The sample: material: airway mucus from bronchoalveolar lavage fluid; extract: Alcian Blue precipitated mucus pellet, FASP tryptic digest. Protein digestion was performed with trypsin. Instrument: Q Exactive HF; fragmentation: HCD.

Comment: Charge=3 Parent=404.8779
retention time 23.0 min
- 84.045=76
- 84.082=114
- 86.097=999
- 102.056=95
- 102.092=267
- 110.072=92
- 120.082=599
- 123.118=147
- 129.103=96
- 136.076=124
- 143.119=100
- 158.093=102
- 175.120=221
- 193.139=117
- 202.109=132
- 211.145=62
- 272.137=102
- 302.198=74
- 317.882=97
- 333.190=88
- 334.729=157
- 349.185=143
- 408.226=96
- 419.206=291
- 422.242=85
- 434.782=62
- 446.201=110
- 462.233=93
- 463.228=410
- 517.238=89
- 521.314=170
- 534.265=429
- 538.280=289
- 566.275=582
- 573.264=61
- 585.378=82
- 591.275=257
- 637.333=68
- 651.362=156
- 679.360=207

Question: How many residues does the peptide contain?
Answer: It contains 10 residues.

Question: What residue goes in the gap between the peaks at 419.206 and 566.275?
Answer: Measured gap 147.069 versus residue mass 147.068: a match to phenylalanine (F).

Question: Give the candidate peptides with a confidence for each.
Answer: RDFFLANSSR
Estimated confidence: confident

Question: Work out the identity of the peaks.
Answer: y1 175.120; y3 349.185; y4 463.228; y5 534.265; b2 272.137; b3 419.206; b4 566.275; b5 679.360; y1-NH3 158.093; y4-NH3 446.201; y5-NH3 517.238; a4 538.280; a5 651.362; L/I immonium 86.097; F immonium 120.082

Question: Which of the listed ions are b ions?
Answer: b2, b3, b4 and b5.

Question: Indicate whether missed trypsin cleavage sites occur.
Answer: The chain stayed uncut after R1, which makes 1.

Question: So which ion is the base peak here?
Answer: m/z 86.097, ion L/I immonium, the immonium ion of leucine or isoleucine.